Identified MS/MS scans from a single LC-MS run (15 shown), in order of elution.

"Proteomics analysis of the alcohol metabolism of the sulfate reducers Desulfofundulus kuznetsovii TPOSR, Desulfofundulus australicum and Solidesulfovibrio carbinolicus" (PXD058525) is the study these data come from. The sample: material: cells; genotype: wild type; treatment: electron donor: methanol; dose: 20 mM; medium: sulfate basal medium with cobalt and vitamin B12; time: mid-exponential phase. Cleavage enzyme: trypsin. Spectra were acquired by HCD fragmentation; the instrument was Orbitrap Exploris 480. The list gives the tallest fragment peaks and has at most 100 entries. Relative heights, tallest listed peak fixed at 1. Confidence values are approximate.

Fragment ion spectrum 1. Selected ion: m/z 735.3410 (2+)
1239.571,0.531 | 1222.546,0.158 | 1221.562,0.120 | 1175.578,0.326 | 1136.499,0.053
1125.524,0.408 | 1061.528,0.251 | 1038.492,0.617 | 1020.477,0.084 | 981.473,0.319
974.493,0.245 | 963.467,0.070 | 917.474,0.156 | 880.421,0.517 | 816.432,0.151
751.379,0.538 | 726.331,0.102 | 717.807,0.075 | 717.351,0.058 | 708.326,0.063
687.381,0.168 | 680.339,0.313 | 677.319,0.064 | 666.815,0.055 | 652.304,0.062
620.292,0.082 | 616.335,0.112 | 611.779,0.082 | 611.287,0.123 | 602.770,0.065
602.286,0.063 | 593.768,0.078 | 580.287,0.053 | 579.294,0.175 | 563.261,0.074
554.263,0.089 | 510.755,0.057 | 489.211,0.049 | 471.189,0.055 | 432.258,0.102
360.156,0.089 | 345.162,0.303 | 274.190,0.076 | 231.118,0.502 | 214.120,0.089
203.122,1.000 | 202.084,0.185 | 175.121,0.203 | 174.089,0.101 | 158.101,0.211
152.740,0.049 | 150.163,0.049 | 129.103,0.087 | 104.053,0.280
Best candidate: MVNSGTEATM[+15.9949]SAVR (confidence 99%)
Molecular formula: C57H100N18O23S2
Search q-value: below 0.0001
Peak labels: {"immonium M": 104.053, "internal NS-CO": 174.089, "y1": 175.121, "internal NS": 202.084, "a2": 203.122, "internal VN": 214.120, "b2": 231.118, "y2": 274.190, "b3": 345.162, "y4": 432.258, "b5": 489.211, "y11-H2O++": 554.263, "y11++": 563.261, "y5": 579.294, "y12-H2O++": 611.287, "y12-NH3++": 611.779, "y12++": 620.292, "y6": 680.339, "y7-CH4SO": 687.381, "prec-H2O++": 726.331, "y7": 751.379, "y8": 880.421, "y9-CH4SO": 917.474, "y9-H2O": 963.467, "y10-CH4SO": 974.493, "y9": 981.473, "y10-H2O": 1020.477, "y10": 1038.492, "y11-CH4SO": 1061.528, "y11": 1125.524, "y12-CH4SO": 1175.578, "y12-H2O": 1221.562, "y12-NH3": 1222.546, "y12": 1239.571}

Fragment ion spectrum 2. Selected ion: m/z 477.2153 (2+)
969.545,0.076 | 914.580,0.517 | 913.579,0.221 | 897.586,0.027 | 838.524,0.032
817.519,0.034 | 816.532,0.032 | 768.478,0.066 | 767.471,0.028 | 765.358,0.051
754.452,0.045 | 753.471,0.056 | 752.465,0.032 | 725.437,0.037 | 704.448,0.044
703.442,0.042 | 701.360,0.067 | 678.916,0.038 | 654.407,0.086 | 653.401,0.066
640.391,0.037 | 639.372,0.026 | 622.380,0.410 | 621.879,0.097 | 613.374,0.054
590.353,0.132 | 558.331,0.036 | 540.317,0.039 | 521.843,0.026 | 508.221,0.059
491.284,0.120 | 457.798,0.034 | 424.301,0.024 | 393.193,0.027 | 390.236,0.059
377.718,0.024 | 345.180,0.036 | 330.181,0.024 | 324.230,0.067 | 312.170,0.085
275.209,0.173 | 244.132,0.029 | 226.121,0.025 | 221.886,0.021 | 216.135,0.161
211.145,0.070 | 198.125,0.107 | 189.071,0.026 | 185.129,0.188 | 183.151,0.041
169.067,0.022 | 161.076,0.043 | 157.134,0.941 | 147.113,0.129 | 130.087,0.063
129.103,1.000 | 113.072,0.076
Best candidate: GMGSIDAM[+15.9949]R (confidence 90%)
Molecular formula: C36H64N12O14S2
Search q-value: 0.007
Peak labels: {"a2": 161.076, "b2": 189.071, "y3": 393.193, "y4": 508.221, "y7-CH4SO": 701.360, "y7": 765.358}

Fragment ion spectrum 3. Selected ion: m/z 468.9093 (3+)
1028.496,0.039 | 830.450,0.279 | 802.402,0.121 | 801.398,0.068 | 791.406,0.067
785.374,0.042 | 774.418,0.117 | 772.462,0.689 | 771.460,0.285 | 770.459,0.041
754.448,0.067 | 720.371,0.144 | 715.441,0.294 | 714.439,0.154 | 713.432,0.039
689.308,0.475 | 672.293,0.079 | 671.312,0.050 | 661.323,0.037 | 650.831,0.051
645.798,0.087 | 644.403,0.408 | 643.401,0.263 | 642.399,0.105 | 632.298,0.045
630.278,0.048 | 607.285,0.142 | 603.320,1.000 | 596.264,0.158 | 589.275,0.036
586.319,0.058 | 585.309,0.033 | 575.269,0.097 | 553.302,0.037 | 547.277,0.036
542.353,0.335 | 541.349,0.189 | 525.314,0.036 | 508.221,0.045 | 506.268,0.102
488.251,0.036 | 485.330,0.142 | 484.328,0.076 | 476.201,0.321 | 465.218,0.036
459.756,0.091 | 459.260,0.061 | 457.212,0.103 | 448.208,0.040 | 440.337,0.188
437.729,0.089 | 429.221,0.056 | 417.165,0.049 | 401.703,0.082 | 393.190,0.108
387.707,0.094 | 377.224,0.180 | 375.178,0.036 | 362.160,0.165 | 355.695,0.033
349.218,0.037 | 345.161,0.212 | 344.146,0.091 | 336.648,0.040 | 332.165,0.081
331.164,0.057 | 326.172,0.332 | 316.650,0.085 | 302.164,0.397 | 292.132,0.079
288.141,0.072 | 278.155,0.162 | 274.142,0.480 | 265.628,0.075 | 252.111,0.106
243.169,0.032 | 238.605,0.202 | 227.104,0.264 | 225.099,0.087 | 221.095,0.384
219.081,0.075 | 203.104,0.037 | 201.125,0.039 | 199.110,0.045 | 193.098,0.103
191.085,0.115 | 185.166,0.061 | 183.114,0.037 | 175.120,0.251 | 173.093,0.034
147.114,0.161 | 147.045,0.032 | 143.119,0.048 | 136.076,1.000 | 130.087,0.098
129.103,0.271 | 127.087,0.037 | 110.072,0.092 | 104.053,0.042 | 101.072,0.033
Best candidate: SHHNVGGLPEVMK (confidence 99%)
Molecular formula: C60H97N19O18S
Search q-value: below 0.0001
Peak labels: {"immonium M": 104.053, "immonium H": 110.072, "y1-H2O": 129.103, "y1-NH3": 130.087, "y1": 147.114, "b2": 225.099, "b4++": 238.605, "y2": 278.155, "b5++": 288.141, "y5++": 302.164, "b6++": 316.650, "internal PEV": 326.172, "b7-NH3++": 336.648, "b3-H2O": 344.146, "b7++": 345.161, "b3": 362.160, "y3": 377.224, "b8-NH3++": 393.190, "b8++": 401.703, "a4": 448.208, "internal PEVM": 457.212, "b4": 476.201, "y4-H2O": 488.251, "y4": 506.268, "a5": 547.277, "b5": 575.269, "y5-H2O": 585.309, "y5": 603.320, "b6": 632.298, "y12-NH3++": 650.831, "b7-NH3": 672.293, "b8-NH3": 785.374, "b8": 802.402, "y8": 830.450, "b10": 1028.496}

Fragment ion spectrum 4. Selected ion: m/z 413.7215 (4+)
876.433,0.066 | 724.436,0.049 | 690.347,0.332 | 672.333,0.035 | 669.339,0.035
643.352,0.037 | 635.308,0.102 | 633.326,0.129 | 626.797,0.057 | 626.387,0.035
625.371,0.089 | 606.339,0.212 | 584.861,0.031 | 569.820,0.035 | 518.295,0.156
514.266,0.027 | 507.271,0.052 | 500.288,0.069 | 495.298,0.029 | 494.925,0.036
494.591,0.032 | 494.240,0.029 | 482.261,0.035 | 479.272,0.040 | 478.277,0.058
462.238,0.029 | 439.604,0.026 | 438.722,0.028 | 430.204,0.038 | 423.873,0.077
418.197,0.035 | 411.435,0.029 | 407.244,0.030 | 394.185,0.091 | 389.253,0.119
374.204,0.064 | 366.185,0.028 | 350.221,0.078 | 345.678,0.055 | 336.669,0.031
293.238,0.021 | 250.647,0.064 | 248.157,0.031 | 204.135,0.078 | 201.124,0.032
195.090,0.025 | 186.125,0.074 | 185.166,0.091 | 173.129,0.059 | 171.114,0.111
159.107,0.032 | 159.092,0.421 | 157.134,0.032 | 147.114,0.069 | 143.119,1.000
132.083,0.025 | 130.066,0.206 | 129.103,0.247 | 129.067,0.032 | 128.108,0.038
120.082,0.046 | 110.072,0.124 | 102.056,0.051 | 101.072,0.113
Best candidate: GIVIHGAQWGDEGKGK (confidence 99%)
Molecular formula: C73H114N22O22
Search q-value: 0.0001
Peak labels: {"immonium Q": 101.072, "immonium E": 102.056, "immonium H": 110.072, "internal GA": 129.067, "y1-H2O": 129.103, "a2": 143.119, "y1": 147.114, "immonium W": 159.092, "b2": 171.114, "y2-H2O": 186.125, "internal HG": 195.090, "y2": 204.135, "y5-H2O++": 250.647, "y7-H2O++": 336.669, "y7++": 345.678, "internal VIH": 350.221, "y4": 389.253, "internal HGAQ": 394.185, "internal VIHG": 407.244, "y12+++": 423.873, "y8-NH3++": 430.204, "y8++": 438.722, "y14+++": 494.591, "y14+++ iso1": 494.925, "y5-H2O": 500.288, "y5": 518.295, "y12-NH3++": 626.797, "y6": 633.326, "y12++": 635.308, "y7-H2O": 672.333, "y7": 690.347, "y8": 876.433}

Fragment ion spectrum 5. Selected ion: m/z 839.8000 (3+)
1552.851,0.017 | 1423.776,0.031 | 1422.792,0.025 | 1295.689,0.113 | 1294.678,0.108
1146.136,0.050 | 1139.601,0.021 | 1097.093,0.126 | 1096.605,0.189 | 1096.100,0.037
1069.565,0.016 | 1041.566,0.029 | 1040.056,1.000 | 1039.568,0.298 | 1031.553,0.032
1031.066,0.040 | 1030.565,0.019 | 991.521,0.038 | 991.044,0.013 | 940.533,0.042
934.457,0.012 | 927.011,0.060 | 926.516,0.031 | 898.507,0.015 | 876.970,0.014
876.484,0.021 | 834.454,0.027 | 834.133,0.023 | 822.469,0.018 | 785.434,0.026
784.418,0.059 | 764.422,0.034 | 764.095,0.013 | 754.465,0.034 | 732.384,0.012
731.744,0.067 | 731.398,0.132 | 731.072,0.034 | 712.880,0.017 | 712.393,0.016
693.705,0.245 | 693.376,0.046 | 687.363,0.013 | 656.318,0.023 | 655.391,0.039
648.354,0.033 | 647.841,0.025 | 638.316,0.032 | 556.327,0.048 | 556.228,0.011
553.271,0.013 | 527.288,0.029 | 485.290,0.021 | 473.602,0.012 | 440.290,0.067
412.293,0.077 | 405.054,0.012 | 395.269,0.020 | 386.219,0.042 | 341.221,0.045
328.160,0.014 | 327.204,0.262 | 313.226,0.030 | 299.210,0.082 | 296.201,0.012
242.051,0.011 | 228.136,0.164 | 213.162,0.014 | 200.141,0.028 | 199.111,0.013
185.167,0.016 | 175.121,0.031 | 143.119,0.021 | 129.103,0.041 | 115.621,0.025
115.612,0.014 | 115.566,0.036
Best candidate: GGIVLPETAKEKPQEGEVVAVGPGR (confidence 99%)
Molecular formula: C110H185N31O36
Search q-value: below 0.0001
Peak labels: {"y1": 175.121, "a3": 200.141, "b3": 228.136, "a4": 299.210, "b4": 327.204, "y4": 386.219, "a5": 412.293, "b5": 440.290, "y5": 485.290, "internal PETAK": 527.288, "y6": 556.327, "y13++": 647.841, "y7": 655.391, "y8": 754.465, "y22+++": 764.095, "prec-NH3+++": 834.133, "y18++": 926.516, "y18++ iso1": 927.011, "y10": 940.533, "y19++": 991.044, "y20-H2O++": 1030.565, "y20-NH3++": 1031.066, "y20++": 1039.568, "y11": 1069.565, "y21++": 1096.100, "y13": 1294.678, "y13 iso1": 1295.689, "y14": 1422.792}

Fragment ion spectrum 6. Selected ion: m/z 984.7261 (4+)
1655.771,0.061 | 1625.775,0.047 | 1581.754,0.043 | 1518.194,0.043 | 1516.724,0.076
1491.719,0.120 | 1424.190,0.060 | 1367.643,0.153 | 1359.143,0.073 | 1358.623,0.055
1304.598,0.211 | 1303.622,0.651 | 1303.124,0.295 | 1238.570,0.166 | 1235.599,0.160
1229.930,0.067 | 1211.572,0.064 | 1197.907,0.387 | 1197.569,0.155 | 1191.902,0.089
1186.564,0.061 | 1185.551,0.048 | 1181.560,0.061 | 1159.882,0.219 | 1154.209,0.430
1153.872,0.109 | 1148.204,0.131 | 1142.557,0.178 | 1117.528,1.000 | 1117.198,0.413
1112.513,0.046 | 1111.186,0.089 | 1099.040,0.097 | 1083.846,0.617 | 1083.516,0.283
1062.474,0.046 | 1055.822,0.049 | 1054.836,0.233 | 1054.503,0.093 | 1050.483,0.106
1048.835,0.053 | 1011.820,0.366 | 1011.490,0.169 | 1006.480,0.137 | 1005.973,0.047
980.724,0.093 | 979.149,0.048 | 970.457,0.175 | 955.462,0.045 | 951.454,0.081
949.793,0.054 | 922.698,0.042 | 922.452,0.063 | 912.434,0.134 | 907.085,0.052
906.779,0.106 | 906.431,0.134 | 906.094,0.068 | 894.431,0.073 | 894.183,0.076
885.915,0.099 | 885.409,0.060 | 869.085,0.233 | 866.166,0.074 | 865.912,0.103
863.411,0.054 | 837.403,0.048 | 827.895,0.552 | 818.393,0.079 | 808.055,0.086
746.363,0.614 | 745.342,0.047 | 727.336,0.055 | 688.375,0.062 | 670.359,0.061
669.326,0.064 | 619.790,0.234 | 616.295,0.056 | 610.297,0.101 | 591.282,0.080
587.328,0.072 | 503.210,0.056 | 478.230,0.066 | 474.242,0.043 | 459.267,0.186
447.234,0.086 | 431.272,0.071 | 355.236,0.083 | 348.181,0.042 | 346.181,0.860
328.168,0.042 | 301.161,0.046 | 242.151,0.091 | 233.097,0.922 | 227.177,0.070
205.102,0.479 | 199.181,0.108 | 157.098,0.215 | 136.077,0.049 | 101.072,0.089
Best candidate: TMLLQTSEGQIEPSHSVSAGLDYPGVGPEHAHYGASGR (confidence 99%)
Molecular formula: C169H259N49O58S
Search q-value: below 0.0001
Peak labels: {"immonium Q": 101.072, "immonium Y": 136.077, "internal GV": 157.098, "internal LL-CO": 199.181, "a2": 205.102, "internal LL": 227.177, "b2": 233.097, "internal LQ": 242.151, "y3-H2O": 301.161, "b3-H2O": 328.168, "b3": 346.181, "internal LLQ": 355.236, "a4": 431.272, "y5": 447.234, "b4": 459.267, "y9++": 478.230, "b5": 587.328, "y11++": 591.282, "y6": 610.297, "y12++": 619.790, "y13++": 669.326, "b6-H2O": 670.359, "b6": 688.375, "y15++": 746.363, "y8": 818.393, "y16++": 827.895, "y26+++": 869.085, "y17++": 885.409, "y17++ iso1": 885.915, "y28+++": 949.793, "y9": 955.462, "y19++": 970.457, "y20++": 1005.973, "y30+++": 1011.490, "y30+++ iso1": 1011.820, "y31+++": 1054.503, "y31+++ iso1": 1054.836, "y32+++": 1083.516, "y32+++ iso1": 1083.846, "y22++": 1099.040, "y33+++": 1117.198, "y33+++ iso1": 1117.528, "y23++": 1142.557, "y34+++": 1159.882, "y11": 1181.560, "y35+++": 1197.569, "y35+++ iso1": 1197.907, "b36+++": 1235.599, "y12": 1238.570, "y26++": 1303.124, "y26++ iso1": 1303.622, "y27-H2O++": 1358.623, "y27-NH3++": 1359.143, "y27++": 1367.643, "y28++": 1424.190, "y15": 1491.719, "y30++": 1516.724}

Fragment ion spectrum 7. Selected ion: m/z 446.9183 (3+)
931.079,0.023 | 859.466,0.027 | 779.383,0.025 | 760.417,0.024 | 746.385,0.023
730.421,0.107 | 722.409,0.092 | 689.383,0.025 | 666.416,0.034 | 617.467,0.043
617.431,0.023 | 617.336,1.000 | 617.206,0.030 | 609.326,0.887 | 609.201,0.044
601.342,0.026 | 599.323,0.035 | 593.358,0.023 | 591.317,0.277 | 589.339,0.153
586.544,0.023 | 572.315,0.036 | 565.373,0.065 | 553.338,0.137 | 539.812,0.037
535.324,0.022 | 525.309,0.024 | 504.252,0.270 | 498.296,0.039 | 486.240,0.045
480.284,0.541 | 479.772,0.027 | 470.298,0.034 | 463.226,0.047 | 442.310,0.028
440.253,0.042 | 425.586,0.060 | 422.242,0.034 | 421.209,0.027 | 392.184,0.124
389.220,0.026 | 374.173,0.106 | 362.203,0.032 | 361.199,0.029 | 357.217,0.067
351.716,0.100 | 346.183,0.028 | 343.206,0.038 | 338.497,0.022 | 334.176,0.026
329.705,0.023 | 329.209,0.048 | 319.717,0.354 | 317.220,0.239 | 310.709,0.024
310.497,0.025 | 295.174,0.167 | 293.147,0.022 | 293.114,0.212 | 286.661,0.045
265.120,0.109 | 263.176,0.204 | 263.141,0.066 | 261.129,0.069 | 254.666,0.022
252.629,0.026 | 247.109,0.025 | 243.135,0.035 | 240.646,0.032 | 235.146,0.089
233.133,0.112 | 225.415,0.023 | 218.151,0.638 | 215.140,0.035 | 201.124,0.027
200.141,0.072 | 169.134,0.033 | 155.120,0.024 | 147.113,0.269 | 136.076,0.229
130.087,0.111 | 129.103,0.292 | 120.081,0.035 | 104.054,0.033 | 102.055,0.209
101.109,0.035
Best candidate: M[+15.9949]LKDLIEYVAK (confidence 99%)
Molecular formula: C61H103N13O18S
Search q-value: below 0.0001
Peak labels: {"immonium K": 101.109, "immonium E": 102.055, "immonium M": 104.054, "y1-H2O": 129.103, "y1-NH3": 130.087, "immonium Y": 136.076, "y1": 147.113, "y2-H2O": 200.141, "y2-NH3": 201.124, "internal IE-CO": 215.140, "y2": 218.151, "a2": 233.133, "internal YV-CO": 235.146, "y4++": 240.646, "internal IE": 243.135, "b4++": 252.629, "b2": 261.129, "internal YV": 263.141, "internal EY-CO": 265.120, "internal EY": 293.114, "y3": 317.220, "internal YVA": 334.176, "internal LKD": 357.217, "internal EYV-H2O": 374.173, "b3": 389.220, "internal EYV": 392.184, "prec-CH4SO+++": 425.586, "b4-CH4SO": 440.253, "internal LKDL": 470.298, "y4": 480.284, "b4-H2O": 486.240, "b4": 504.252, "y9++": 539.812, "b5-CH4SO": 553.338, "a5": 589.339, "y5-H2O": 591.317, "b5-H2O": 599.323, "y5": 609.326, "b5": 617.336, "y6": 722.409, "b6": 730.421, "b7": 859.466}

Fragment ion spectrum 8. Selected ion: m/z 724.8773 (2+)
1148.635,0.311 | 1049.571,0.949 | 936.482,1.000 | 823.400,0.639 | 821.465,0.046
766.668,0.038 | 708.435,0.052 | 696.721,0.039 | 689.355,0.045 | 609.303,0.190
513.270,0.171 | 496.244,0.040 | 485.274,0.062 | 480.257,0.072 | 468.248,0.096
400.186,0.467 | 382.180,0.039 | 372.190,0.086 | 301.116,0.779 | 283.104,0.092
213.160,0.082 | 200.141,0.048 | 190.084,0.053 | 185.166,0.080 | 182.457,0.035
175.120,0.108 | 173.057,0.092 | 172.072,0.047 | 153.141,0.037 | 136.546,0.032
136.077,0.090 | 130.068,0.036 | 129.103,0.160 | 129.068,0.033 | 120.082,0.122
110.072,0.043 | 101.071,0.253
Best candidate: DGQVIIVDEFTGR (confidence 99%)
Molecular formula: C63H101N17O22
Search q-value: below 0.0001
Peak labels: {"immonium Q": 101.071, "immonium F": 120.082, "b2": 173.057, "y1": 175.120, "internal VI-CO": 185.166, "internal VI": 213.160, "b3-H2O": 283.104, "b3": 301.116, "a4": 372.190, "b4": 400.186, "y4": 480.257, "a5": 485.274, "b5-NH3": 496.244, "b5": 513.270, "y5": 609.303, "y7": 823.400, "y8": 936.482, "y9": 1049.571, "y10": 1148.635}

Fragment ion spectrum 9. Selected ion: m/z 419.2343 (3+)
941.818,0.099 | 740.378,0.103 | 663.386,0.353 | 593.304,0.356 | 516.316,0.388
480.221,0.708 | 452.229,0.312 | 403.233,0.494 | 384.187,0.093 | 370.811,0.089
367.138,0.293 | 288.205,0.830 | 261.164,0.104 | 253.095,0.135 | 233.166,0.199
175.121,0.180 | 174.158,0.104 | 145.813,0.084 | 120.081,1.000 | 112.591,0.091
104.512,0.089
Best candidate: DHGGLIFIDLR (confidence 99%)
Molecular formula: C57H90N16O16
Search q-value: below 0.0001
Peak labels: {"immonium F": 120.081, "y1": 175.121, "internal IF-CO": 233.166, "b2": 253.095, "internal IF": 261.164, "y2": 288.205, "b4": 367.138, "y3": 403.233, "a5": 452.229, "b5": 480.221, "y4": 516.316, "b6": 593.304, "y5": 663.386, "b7": 740.378}

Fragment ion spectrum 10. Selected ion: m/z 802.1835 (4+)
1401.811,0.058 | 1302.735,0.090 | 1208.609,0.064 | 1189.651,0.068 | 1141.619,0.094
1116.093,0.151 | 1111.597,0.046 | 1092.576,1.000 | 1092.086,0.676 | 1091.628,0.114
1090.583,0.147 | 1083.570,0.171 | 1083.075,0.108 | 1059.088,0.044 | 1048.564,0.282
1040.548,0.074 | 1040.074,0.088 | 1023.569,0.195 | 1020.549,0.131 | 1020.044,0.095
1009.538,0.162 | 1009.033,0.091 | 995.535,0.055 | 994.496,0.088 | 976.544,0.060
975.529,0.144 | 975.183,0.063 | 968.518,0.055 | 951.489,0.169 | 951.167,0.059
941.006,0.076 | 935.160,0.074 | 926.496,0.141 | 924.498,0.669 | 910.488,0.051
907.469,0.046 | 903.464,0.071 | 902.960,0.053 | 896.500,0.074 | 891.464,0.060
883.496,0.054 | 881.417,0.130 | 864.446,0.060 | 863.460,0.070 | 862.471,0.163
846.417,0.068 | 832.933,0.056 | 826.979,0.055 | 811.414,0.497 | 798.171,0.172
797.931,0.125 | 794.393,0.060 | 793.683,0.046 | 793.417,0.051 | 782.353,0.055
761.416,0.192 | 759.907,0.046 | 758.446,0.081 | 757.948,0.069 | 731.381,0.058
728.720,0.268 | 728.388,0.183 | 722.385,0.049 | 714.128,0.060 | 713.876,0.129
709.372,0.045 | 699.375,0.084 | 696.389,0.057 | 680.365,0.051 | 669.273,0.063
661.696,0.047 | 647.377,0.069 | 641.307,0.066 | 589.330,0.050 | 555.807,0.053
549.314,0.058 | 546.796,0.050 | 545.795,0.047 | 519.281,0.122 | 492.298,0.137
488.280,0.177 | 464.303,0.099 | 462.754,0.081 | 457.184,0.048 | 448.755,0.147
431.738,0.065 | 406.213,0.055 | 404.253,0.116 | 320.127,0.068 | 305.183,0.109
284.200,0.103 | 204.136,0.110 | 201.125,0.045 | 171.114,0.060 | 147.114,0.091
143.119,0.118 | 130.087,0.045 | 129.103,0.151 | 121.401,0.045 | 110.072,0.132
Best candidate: GLIAHGFDLVSGGTDNHLVLVDLTNKDVTGK (confidence 99%)
Molecular formula: C141H229N39O46
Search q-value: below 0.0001
Peak labels: {"immonium H": 110.072, "y1-H2O": 129.103, "y1-NH3": 130.087, "a2": 143.119, "y1": 147.114, "b2": 171.114, "internal VT": 201.125, "y2": 204.136, "b3": 284.200, "y3": 305.183, "internal GFD": 320.127, "y4": 404.253, "b8++": 406.213, "y8++": 431.738, "internal HGFD": 457.184, "b9++": 462.754, "a5": 464.303, "y9++": 488.280, "b5": 492.298, "y5": 519.281, "y10++": 545.795, "b11-H2O++": 546.796, "b6": 549.314, "b11++": 555.807, "y16+++": 589.330, "y6": 647.377, "y19+++": 680.365, "b7": 696.389, "y20+++": 699.375, "y21+++": 728.388, "y21+++ iso1": 728.720, "y28++++": 731.381, "y14++": 757.948, "y14++ iso1": 758.446, "y7": 761.416, "b8-H2O": 793.417, "prec-NH3++++": 797.931, "b8": 811.414, "b17++": 846.417, "y8": 862.471, "y16++": 883.496, "a9": 896.500, "b18++": 902.960, "b18++ iso1": 903.464, "b9": 924.498, "y17++": 941.006, "y27+++": 951.167, "b20++": 1009.033, "b20++ iso1": 1009.538, "y19++": 1020.044, "b30+++": 1020.549, "b10": 1023.569, "y20++": 1048.564, "y21-H2O++": 1083.075, "y21-NH3++": 1083.570, "y10": 1090.583, "y21++": 1092.086, "b11-H2O": 1092.576, "b22++": 1116.093, "y22++": 1141.619, "y11": 1189.651, "y12": 1302.735, "y13": 1401.811}

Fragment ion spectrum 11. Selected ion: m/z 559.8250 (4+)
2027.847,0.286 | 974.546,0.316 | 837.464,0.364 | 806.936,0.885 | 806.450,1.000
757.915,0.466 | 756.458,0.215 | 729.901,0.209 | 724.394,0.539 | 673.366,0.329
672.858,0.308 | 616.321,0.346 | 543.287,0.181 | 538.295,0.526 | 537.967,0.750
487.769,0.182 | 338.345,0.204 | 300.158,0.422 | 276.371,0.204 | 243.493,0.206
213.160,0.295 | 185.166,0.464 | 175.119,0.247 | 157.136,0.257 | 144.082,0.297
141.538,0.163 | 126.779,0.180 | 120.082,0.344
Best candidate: LVLADIPGLIEGAHLGQGLGHR (confidence 90%)
Molecular formula: C100H166N30O28
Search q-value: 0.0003
Peak labels: {"y1": 175.119, "a2": 185.166, "b2": 213.160, "internal LAD": 300.158, "y9++": 487.769, "y16+++": 537.967, "y11-NH3++": 543.287, "y12++": 616.321, "y13++": 672.858, "y7": 724.394, "y15++": 757.915, "y16++": 806.450, "y8": 837.464, "y9": 974.546}

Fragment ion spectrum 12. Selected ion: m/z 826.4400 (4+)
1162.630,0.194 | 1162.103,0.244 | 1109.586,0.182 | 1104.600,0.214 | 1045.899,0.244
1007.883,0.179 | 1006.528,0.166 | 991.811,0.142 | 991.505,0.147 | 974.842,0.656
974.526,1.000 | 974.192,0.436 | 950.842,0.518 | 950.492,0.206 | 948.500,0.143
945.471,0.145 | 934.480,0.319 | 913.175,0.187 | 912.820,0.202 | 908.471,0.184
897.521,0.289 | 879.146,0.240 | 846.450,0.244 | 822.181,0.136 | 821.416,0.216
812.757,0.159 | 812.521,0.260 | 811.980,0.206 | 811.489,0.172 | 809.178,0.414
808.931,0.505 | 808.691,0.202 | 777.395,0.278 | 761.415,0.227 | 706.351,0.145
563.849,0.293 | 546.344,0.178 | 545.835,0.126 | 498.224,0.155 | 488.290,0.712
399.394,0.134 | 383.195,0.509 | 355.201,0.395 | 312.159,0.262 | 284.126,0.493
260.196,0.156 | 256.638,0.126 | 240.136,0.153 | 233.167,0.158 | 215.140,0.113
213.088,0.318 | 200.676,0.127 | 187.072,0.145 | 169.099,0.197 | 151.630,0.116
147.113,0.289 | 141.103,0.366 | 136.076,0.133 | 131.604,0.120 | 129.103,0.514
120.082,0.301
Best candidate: APDVADVVTIDFEHGDPVAIDGEKLSPAALIK (confidence 90%)
Molecular formula: C148H236N36O49
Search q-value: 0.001
Peak labels: {"immonium F": 120.082, "y1-H2O": 129.103, "a2": 141.103, "y1": 147.113, "b2": 169.099, "internal PAA": 240.136, "y2": 260.196, "b3": 284.126, "internal PDV": 312.159, "a4": 355.201, "b4": 383.195, "internal PDVAD": 498.224, "y11++": 563.849, "y16++": 811.489, "y8": 812.521, "prec-NH3++++": 822.181, "y25+++": 879.146, "y18++": 897.521, "y27+++": 950.492, "y28+++": 974.192, "y28+++ iso1": 974.526}

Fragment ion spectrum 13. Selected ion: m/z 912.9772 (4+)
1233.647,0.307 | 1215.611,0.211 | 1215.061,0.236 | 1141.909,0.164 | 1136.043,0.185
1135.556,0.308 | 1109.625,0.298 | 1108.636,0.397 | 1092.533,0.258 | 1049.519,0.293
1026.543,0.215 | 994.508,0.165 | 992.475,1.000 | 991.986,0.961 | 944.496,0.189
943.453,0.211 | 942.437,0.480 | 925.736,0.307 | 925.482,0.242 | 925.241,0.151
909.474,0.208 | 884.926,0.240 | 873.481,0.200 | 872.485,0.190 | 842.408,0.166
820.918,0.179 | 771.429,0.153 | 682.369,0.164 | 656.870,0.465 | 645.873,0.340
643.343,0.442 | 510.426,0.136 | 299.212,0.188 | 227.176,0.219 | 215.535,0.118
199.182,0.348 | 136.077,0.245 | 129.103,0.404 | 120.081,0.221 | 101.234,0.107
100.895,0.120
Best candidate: ILAELKPDIDISASSIVDEFYDDQVTKPEIER (confidence 90%)
Molecular formula: C162H258N38O57
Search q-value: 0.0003
Peak labels: {"immonium F": 120.081, "immonium Y": 136.077, "a2": 199.182, "b2": 227.176, "y5": 643.343, "b12-H2O++": 645.873, "y6": 771.429, "y7": 872.485, "y7 iso1": 873.481, "y14++": 884.926, "y15++": 942.437, "y16++": 991.986, "b10": 1108.636, "y19++": 1135.556}

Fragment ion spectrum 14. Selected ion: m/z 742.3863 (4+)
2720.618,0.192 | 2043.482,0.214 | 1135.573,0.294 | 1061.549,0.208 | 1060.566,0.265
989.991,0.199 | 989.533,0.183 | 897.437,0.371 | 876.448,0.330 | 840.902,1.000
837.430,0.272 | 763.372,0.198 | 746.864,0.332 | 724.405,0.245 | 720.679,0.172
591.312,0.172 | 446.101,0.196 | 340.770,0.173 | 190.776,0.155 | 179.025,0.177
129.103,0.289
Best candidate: YKDLQDIIAILGMDELSDDDKLTVSR (confidence 90%)
Molecular formula: C128H212N32O46S
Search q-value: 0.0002
Peak labels: {"y13++": 746.864, "b6": 763.372, "y15++": 840.902, "b7": 876.448, "y16++": 897.437, "b8": 989.533, "b9": 1060.566, "y10": 1135.573}

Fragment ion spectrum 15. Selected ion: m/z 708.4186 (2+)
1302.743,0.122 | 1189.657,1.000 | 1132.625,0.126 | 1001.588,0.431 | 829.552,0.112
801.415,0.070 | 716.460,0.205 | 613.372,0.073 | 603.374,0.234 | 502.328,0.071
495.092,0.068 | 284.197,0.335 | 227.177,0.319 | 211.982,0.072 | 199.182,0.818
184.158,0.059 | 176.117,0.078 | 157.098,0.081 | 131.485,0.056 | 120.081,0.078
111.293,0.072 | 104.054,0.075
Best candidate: ILGMGDILTLIEK (confidence 99%)
Molecular formula: C64H114N14O19S
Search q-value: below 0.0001
Peak labels: {"immonium M": 104.054, "a2": 199.182, "b2": 227.177, "b3": 284.197, "y4": 502.328, "y5": 603.374, "y6": 716.460, "y7": 829.552, "y9": 1001.588, "y10": 1132.625, "y11": 1189.657, "y12": 1302.743}